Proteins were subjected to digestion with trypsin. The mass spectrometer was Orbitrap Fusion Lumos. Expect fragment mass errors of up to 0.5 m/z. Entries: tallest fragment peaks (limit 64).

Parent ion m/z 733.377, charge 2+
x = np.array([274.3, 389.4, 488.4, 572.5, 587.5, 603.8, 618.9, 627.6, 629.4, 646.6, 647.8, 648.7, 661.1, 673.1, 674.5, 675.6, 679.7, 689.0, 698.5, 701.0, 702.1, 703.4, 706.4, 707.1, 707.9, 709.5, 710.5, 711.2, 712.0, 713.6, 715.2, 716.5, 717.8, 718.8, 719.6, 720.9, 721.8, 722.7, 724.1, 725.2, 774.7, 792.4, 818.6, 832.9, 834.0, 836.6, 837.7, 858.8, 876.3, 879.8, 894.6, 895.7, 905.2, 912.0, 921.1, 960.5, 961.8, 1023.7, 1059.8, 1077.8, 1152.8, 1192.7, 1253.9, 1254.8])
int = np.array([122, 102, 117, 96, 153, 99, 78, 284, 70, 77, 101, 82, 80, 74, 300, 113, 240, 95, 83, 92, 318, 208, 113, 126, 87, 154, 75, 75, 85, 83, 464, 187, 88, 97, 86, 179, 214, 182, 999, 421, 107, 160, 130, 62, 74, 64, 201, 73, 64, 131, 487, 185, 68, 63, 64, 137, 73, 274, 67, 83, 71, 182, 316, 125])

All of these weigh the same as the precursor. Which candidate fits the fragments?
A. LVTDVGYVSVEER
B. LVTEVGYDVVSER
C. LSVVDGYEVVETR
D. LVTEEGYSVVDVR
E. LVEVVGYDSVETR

Selected: D, LVTEEGYSVVDVR. Matched b and y ion counts: 5 for A, 4 for B, 2 for C, 17 for D and 3 for E.

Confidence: very high, 99%
Fragment annotation: y2 274.3, y3 389.4, y4 488.4, y5 587.5, y6 674.5, y7 837.7, y8 894.6, y9 1023.7, y10 1152.8, y11 1253.9, y11^2 627.6, b5 572.5, b6 629.4, b7 792.4, b10 1077.8, b11 1192.7, b9-H2O 960.5, parent-H2O^2 724.1, y6 M+1 675.6, y8 M+1 895.7, y11 M+1 1254.8